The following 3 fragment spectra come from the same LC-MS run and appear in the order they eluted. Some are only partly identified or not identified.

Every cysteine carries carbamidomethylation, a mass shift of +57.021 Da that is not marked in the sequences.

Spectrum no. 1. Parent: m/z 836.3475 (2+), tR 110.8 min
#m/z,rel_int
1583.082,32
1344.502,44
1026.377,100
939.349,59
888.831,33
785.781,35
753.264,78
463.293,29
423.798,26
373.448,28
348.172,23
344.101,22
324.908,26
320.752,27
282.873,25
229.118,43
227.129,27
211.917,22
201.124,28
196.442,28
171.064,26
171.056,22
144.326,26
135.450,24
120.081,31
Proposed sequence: none found

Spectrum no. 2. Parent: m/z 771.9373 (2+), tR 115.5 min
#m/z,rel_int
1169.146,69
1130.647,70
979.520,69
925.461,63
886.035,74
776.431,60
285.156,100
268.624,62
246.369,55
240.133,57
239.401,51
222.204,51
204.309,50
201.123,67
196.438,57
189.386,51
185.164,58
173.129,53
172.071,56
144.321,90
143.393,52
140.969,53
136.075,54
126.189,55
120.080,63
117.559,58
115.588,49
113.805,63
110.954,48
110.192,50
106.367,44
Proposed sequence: not identified

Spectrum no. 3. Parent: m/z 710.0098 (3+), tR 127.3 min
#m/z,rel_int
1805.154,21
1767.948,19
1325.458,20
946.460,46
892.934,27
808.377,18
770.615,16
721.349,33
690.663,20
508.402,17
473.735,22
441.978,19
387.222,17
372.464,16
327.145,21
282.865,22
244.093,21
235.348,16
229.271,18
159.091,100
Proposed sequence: no peptide assigned

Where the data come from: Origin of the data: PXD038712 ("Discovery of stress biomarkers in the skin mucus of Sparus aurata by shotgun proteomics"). The sample is from Sparus aurata. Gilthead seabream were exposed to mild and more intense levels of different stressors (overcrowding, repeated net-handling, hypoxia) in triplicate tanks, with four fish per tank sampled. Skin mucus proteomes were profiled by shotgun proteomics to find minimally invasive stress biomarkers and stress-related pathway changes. Proteins were digested with trypsin. Note that the instrument was Q Exactive.